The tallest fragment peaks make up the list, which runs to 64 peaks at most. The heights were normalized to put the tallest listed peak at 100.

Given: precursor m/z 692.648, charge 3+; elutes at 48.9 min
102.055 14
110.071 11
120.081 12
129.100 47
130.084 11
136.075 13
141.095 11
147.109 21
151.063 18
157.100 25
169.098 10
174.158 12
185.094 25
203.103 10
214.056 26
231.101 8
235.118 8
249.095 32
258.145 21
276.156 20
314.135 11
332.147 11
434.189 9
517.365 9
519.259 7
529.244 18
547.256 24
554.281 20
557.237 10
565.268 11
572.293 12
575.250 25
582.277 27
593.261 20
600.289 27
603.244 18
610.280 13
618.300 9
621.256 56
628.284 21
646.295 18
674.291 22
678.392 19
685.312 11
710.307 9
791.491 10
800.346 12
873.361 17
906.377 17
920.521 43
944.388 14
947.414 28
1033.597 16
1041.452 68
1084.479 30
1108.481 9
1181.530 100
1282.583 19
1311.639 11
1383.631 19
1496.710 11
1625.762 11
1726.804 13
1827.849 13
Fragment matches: imm. E at 102.055; imm. H at 110.071; imm. F at 120.081; y1-NH3 at 130.084; b2-CH4SO at 185.094; b2 at 249.095; y2-H2O at 258.145; y2 at 276.156; internal TTE-H2O at 314.135; internal TTE at 332.147; b10²⁺ at 565.268; y5 at 685.312; y6 at 800.346; y7 at 947.414; y8 at 1084.479; y9 at 1181.530; y10 at 1282.583; y11 at 1383.631; y12 at 1496.710; y13 at 1625.762; y14 at 1726.804; y15 at 1827.849
Top hit: TM(ox)TTEITTPHFDFFDEK (0.99)
Chemical formula: C93H134N20O32S | Monoisotopic mass: 2074.9194 Da | Intensity explained: 35% | Bond coverage: 12 of 16 | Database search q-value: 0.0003 | Precursor neutral mass: 2074.922 Da | Stretches of unproven order: T1-M2, F13-D15, E16-K17

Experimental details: Peptides were generated by digestion with trypsin.